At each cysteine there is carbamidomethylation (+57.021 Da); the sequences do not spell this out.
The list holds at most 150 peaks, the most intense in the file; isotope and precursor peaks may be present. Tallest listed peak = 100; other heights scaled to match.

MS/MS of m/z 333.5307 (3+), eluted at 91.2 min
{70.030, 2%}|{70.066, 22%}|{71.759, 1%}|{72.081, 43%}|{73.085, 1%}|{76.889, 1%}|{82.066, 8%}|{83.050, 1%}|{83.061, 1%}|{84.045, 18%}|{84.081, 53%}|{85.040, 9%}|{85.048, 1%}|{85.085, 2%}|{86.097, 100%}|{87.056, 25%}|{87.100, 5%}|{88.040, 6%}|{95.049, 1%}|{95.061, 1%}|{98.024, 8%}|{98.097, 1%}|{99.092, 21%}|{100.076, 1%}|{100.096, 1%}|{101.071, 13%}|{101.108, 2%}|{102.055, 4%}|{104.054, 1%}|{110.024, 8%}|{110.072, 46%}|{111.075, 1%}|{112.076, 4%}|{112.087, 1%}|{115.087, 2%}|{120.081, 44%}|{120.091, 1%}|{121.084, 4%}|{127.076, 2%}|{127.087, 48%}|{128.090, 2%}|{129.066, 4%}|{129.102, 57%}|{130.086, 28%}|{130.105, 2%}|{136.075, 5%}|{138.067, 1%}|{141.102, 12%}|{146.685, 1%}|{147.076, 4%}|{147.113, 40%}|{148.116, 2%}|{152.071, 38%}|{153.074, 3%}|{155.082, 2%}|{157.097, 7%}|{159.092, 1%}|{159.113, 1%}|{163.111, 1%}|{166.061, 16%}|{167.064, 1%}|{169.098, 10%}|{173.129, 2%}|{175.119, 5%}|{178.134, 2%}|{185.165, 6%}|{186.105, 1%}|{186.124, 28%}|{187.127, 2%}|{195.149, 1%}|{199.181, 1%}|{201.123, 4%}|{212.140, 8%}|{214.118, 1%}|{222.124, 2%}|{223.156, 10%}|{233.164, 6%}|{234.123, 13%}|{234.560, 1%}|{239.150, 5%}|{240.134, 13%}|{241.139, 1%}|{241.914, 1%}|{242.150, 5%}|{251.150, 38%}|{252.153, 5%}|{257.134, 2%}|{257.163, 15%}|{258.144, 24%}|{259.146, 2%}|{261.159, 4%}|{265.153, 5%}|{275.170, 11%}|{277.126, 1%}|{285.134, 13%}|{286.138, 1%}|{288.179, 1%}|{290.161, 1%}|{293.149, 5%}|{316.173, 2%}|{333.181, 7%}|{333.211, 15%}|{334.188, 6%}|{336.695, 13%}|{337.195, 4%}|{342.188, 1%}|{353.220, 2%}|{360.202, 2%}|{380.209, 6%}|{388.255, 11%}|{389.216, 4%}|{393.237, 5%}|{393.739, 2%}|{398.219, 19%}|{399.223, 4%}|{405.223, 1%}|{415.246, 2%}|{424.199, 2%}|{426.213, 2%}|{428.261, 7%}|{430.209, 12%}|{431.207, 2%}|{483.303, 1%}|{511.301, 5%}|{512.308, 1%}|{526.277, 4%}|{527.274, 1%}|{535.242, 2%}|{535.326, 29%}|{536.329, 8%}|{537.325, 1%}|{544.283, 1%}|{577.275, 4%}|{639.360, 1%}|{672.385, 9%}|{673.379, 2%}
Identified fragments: 147.113 = y1 | 275.170 = y2 | 388.255 = y3 | 535.326 = y4 | 672.385 = y5 | 336.695 = y5(2+) | 393.237 = y6(2+) | 214.118 = b2 | 129.102 = y1-18 | 130.086 = y1-17 | 257.163 = y2-18 | 258.144 = y2-17 | 87.056 = a1 | 186.124 = a2 | 223.156 = int. LH-28 | 233.164 = int. FL-28 | 242.150 = int. LQ | 251.150 = int. LH | 261.159 = int. FL | 285.134 = int. HF | 389.216 = int. FLQ | 398.219 = int. LHF | 511.301 = int. LHFL | 526.277 = int. HFLQ | 72.081 = imm. V | 84.045 = imm. Q-17 | 84.081 = imm. K-17 | 86.097 = imm. L/I | 101.071 = imm. Q | 101.108 = imm. K | 110.072 = imm. H | 120.081 = imm. F | 73.085 = imm. V M+1 | 85.048 = imm. Q-17 M+1 | 85.085 = imm. K-17 M+1 | 87.100 = imm. L/I M+1 | 111.075 = imm. H M+1 | 121.084 = imm. F M+1 | 130.105 = y1-18 M+1 | 148.116 = y1 M+1 | 187.127 = a2 M+1 | 252.153 = int. LH M+1 | 259.146 = y2-17 M+1 | 286.138 = int. HF M+1 | 337.195 = y5(2+) M+1 | 393.739 = y6(2+) M+1 | 399.223 = int. LHF M+1 | 512.308 = int. LHFL M+1 | 536.329 = y4 M+1
Sequence: NVLHFLQK (near certain, 99%)
Modified residues: none
Chemical formula: C47H75N13O11
Calculated mass: 997.5709 Da
Error: -0.6 ppm
Intensity explained: 64%
Cleavages seen: 6 of 7

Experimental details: The sample analysed here came from Homo sapiens. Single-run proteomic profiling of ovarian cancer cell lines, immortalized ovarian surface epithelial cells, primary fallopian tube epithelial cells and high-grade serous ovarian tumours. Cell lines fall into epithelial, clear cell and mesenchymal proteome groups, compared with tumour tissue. Experimental condition: material: cell line; strain: COV318. Protease: trypsin. Fragmentation mode: HCD.